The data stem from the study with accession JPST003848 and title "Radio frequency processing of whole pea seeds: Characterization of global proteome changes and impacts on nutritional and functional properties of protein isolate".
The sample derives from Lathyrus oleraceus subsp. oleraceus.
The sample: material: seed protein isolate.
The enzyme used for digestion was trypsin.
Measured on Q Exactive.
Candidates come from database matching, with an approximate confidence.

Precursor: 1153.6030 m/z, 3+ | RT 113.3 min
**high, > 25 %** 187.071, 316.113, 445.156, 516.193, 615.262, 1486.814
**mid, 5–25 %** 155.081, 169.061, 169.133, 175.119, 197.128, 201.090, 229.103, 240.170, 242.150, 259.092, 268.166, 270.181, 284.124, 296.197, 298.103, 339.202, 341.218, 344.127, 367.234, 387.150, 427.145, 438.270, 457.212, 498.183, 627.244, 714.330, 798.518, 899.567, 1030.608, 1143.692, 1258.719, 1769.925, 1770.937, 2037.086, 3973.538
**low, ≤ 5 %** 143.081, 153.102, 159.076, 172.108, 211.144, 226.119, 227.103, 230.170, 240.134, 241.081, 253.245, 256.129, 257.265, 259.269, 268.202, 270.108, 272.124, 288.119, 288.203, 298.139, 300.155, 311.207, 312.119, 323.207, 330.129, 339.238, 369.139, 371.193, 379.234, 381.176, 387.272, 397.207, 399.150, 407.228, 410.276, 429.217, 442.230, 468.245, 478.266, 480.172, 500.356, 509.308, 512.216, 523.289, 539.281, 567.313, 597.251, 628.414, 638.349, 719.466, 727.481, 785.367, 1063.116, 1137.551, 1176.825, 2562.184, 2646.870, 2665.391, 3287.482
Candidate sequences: {"(ac)-SGEEAVVAAEPVVAAPGIPGEPMDIMTAVQLVLR": 0.99}
Elemental formula: C152H252N38O49S2 | Calculated monoisotopic mass: 3457.7837 Da | Backbone bonds with an ion: 21 of 33 | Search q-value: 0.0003 | Organism: Pisum sativum | Residues whose order the peaks leave open: S1-G2, A9-A15, P16-I18, P19-E21, P22-M23
Fragment matches:
ion	m/z
AA internal	143.081
PG internal	155.081
a2	159.076
b2-H2O	169.061
PV-CO internal	169.133
y1	175.119
b2	187.071
PV internal	197.128
IP internal	211.144
APG internal	226.119
EP internal	227.103
PM internal	229.103
AAP internal	240.134
EE-H2O internal	241.081
QL internal	242.150
EE internal	259.092
PGI internal	268.166
AVV internal	270.181
AAE internal	272.124
PGE internal	284.124
a3	288.119
y2	288.203
PVV internal	296.197
b3-H2O	298.103
AEP internal	298.139
EAV internal	300.155
EEA-H2O internal	312.119
b3	316.113
EEA internal	330.129
VAAP internal	339.202
VQL internal	341.218
PMD internal	344.127
PVVA internal	367.234
VAAE internal	371.193
PGEP internal	381.176
GEEA internal	387.150
y3	387.272
AEPV internal	397.207
b4-H2O	427.145
PVVAA internal	438.270
b4	445.156
PMDI internal	457.212
b5-H2O	498.183
y4	500.356
PGEPM internal	512.216
b5	516.193
b6-H2O	597.251
b6	615.262
PGEPMD internal	627.244
y5	628.414
b7	714.330
y6	727.481
b8	785.367
y7	798.518
y8	899.567
y9	1030.608
y10	1143.692
y11	1258.719
y13	1486.814
y16	1769.925
y16 iso1	1770.937
y19	2037.086